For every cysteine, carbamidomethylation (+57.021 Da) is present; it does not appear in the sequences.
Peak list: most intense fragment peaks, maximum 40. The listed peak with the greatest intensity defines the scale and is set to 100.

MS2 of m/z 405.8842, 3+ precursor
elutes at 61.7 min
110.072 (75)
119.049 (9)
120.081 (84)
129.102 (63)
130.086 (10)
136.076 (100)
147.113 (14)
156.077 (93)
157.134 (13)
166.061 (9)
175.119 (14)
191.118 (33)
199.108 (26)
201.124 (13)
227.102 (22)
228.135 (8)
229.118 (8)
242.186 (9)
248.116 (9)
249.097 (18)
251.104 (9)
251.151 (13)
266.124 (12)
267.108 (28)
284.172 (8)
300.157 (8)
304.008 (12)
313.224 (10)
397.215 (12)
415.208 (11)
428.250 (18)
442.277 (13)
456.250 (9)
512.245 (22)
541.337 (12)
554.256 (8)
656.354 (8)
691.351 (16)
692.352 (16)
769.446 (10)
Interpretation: LKALDYDLQH
Assignment confidence: firm
Not ruled out: n/a
Modifications: none
Molecular formula: C55H86N14O17
Calculated mass: 1214.6295 Da
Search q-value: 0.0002
Measured neutral mass: 1214.631 Da
Residues whose order the peaks leave open: L1-K2, L4-D5, L8-Q9
What each peak is: 136.08 immonium Y; 156.08 y1; 110.07 immonium H; 267.11 y2-NH3; 512.25 y4; 428.25 int KALD; 201.12 int LD-CO; 541.34 b5; 397.22 y3; 266.12 y2-H2O; 313.22 b3; 248.12 y4-NH3^2; 242.19 b2; 229.12 int LD; 300.16 int ALD

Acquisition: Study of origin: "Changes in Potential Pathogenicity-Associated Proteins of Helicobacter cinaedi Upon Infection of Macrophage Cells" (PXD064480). Organism: Helicobacter cinaedi CCUG 18818 = ATCC BAA-847. Experimental condition: strain: ATCC BAA-847. Digestion of the proteins employed trypsin. The mass spectrometer was Q Exactive HF.